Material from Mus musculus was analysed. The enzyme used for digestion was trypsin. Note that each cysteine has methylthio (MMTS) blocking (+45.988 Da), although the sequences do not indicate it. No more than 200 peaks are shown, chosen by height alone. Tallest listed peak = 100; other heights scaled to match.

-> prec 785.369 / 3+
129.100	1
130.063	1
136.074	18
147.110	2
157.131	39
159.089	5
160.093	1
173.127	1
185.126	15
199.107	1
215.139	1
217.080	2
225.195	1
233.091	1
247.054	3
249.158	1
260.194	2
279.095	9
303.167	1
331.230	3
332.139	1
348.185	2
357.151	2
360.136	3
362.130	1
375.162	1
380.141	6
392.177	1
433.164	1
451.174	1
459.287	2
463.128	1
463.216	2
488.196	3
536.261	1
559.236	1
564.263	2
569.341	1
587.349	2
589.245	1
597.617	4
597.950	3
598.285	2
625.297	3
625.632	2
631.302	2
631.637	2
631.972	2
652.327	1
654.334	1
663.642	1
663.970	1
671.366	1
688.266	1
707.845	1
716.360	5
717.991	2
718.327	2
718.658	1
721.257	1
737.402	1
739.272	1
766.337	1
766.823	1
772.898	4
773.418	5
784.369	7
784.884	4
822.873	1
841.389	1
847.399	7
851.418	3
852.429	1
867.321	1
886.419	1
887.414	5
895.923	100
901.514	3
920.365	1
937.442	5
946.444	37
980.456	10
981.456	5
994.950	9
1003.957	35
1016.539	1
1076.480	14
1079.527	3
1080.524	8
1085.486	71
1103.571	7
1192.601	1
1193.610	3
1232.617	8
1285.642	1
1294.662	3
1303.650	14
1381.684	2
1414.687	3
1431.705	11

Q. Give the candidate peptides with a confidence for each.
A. AIYDTPCIQAESDKWQQALK
Confidence: confident, 99%
Next best: none close

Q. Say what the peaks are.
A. [(129.100, "y1-H2O"), (136.074, "imm(Y)"), (147.110, "y1"), (157.131, "a2"), (159.089, "imm(W)"), (160.093, "imm(W) isotope"), (185.126, "b2"), (199.107, "int(TP)"), (217.080, "int(DT)"), (247.054, "int(PC)"), (260.194, "y2"), (279.095, "int(YD)"), (331.230, "y3"), (348.185, "b3"), (360.136, "int(PCI)"), (362.130, "int(YDT-H2O)"), (380.141, "int(YDT)"), (392.177, "int(IYD)"), (459.287, "y4"), (463.128, "int(DTPC)"), (463.216, "b4"), (488.196, "int(PCIQ)"), (564.263, "b5"), (587.349, "y5"), (652.327, "y11^2+"), (707.845, "y12-NH3^2+"), (716.360, "y12^2+"), (772.898, "y13^2+"), (773.418, "y6"), (847.399, "y14^2+"), (887.414, "y15-NH3^2+"), (895.923, "y15^2+"), (901.514, "y7"), (937.442, "y16-H2O^2+"), (946.444, "y16^2+"), (994.950, "y17-H2O^2+"), (1003.957, "y17^2+"), (1016.539, "y8"), (1076.480, "y18-H2O^2+"), (1085.486, "y18^2+"), (1103.571, "y9"), (1232.617, "y10"), (1285.642, "y11-H2O"), (1303.650, "y11"), (1414.687, "y12-NH3"), (1431.705, "y12")]

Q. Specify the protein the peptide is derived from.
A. 26S proteasome non-ATPase regulatory subunit 12 (Psmd12, Q9D8W5), residues 249 to 268.

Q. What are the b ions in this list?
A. b2, b3, b4 and b5.

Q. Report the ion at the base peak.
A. The peak at m/z 895.923 belongs to y15^2+, i.e. the last 15 residues (PCIQAESDKWQQALK), charge 2+.